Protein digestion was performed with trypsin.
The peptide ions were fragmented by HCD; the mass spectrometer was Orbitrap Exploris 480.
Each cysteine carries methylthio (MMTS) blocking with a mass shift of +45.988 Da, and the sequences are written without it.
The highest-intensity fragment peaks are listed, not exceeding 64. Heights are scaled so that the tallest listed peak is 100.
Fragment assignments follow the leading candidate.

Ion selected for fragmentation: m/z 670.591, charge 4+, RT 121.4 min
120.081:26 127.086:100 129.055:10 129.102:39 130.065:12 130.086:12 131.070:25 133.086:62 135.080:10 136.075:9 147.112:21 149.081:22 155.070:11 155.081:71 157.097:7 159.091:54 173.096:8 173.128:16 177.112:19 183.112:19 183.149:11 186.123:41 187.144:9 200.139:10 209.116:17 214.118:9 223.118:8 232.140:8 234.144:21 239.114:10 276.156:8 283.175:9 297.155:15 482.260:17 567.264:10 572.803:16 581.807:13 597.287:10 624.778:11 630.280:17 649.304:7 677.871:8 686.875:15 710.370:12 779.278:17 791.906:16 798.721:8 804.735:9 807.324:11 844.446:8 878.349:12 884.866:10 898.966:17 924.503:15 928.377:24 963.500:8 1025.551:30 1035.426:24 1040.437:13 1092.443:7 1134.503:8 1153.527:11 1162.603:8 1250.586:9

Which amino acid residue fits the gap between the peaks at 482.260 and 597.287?
The separation is 115.027, consistent with aspartate (D) at residue mass 115.027.

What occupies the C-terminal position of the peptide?
The residue is lysine (K).

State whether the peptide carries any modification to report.
No.

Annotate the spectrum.
120.08 → immonium F
127.09 → a2
129.10 → y1-H2O
130.09 → y1-NH3
147.11 → y1
155.08 → b2
159.09 → immonium W
234.14 → y2
239.11 → int(TH)
482.26 → y4
572.80 → y10-H2O++
581.81 → y10++
597.29 → y5
677.87 → y12-H2O++
686.88 → y12++
710.37 → y6
804.74 → y21+++
844.45 → y15++
924.50 → y8
963.50 → y17++
1025.55 → y9
1162.60 → y10

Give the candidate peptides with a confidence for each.
GPLDNWATHLSDPLHTTIIDTFSK
ID confidence: 99%

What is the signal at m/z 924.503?
m/z 924.503, ion y8, the last 8 residues (TIIDTFSK), charge 1+.

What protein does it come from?
Chlorophyll a-b binding protein, chloroplastic (AXG93_2284s1010, A0A176VRB8), residues 284 to 307.